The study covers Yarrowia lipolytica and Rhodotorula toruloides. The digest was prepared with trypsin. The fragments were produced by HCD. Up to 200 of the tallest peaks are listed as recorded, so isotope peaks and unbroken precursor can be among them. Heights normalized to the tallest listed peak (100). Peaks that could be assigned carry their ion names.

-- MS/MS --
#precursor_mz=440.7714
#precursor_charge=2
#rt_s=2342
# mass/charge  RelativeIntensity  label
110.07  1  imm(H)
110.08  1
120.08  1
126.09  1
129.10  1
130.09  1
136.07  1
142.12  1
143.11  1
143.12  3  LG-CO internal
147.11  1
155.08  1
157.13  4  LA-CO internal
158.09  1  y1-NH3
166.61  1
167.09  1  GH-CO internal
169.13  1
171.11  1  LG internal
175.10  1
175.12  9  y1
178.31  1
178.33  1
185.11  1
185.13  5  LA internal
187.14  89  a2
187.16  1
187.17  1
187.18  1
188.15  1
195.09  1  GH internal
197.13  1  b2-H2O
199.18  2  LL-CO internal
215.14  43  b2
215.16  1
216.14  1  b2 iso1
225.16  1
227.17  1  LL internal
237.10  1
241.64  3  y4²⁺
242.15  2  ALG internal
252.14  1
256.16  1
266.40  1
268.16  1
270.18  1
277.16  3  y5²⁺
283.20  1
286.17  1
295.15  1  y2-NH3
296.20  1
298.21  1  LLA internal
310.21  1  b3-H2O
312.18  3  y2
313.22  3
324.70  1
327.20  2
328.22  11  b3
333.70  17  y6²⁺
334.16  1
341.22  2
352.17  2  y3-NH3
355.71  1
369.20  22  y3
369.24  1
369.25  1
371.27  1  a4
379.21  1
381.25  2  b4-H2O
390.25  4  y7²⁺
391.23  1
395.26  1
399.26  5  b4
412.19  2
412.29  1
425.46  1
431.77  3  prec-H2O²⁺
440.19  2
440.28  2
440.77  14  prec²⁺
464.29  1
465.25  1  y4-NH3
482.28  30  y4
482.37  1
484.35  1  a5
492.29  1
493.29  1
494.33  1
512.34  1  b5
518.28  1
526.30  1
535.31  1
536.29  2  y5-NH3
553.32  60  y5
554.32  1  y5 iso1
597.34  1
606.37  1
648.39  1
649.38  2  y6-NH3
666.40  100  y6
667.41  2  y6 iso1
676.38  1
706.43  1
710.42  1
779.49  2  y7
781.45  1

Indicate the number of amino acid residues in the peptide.
Residues: 8.

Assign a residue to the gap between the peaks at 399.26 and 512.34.
The step is 113.08; leucine or isoleucine (L/I) has residue mass 113.08 and matches it.

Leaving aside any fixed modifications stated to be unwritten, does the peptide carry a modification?
No modifications to list.

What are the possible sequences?
TLLALGHR - 99%

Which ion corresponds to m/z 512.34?
For m/z 512.34, the assignment is b5: the first 5 residues (TLLAL), charge 1+.

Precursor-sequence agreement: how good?
-0.9 ppm, based on a calculated m/z of 440.7718.

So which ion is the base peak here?
Peak at m/z 666.40, assigned y6: the last 6 residues (LALGHR), charge 1+.